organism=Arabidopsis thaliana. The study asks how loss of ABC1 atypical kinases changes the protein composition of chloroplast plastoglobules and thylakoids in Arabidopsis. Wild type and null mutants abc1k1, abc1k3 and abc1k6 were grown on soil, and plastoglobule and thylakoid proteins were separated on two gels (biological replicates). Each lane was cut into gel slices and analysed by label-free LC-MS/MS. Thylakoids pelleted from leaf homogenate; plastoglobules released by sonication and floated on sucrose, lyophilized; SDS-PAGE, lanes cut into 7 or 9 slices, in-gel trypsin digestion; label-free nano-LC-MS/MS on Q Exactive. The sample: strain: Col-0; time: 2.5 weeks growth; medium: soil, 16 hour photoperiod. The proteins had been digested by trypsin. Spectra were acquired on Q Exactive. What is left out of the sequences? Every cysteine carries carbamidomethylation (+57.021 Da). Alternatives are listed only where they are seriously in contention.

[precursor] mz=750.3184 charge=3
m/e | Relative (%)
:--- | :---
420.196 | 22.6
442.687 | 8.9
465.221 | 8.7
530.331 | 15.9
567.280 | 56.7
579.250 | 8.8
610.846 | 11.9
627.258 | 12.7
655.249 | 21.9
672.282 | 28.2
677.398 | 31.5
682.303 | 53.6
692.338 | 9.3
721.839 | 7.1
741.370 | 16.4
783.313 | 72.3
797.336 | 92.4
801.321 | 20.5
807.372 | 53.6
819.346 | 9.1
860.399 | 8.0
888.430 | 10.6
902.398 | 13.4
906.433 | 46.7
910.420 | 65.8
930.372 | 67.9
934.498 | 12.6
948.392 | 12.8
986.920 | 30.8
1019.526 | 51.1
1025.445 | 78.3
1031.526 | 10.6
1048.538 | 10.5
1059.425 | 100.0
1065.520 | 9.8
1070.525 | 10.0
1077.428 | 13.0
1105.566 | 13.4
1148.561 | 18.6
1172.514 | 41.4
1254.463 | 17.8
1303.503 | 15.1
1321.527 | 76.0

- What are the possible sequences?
  EFGSDHQFEFDLDDFGESK
Conf.: near certain
Lower-ranked matches: none close

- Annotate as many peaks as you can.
  567.280 is y5, 655.249 is b6-H2O, 682.303 is y6, 783.313 is b7-H2O, 797.336 is y7, 801.321 is b7, 910.420 is y8, 930.372 is b8-H2O, 948.392 is b8, 986.920 is y17(2+), 1025.445 is y9, 1059.425 is b9-H2O, 1077.428 is b9, 1172.514 is y10, 1321.527 is b11-H2O

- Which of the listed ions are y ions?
  y5, y6, y7, y8, y9, y10 and y17.

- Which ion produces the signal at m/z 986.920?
  It is y17(2+) at m/z 986.920: the last 17 residues (GSDHQFEFDLDDFGESK), charge 2+.

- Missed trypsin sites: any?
  Count: 0.

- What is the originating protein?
  UDP-N-acetylmuramoyl-L-alanyl-D-glutamate--2,6-diaminopimelate ligase MurE homolog, chloroplastic (MURE, F4I3P9), residues 213 to 231 (other genes whose proteins hold it: 3).